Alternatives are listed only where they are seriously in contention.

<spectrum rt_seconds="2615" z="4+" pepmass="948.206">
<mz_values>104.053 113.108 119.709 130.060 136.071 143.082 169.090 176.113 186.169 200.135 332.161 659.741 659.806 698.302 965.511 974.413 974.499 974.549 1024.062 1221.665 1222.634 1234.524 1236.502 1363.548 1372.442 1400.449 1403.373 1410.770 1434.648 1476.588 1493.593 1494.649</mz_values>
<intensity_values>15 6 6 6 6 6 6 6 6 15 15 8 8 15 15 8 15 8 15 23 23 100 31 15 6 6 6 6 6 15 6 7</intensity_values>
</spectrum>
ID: DRAPLVFHWVPWLGSSVVYSMQPYEFFESC(cam)R - tentative
Peak assignments: 698.302 = y5+ | 974.413 = y7+ | 1234.524 = y9+ | 1221.665 = b10+ | 1024.062 = b18++ | 1476.588 = y11-NH3+ | 965.511 = b17-H2O++ | 104.053 = imm M

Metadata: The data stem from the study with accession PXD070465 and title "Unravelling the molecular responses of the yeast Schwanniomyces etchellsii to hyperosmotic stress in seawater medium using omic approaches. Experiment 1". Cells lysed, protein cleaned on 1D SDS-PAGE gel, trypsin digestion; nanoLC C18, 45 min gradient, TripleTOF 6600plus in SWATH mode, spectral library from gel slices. Cleaved with trypsin. The peptides were measured on TripleTOF 6600+.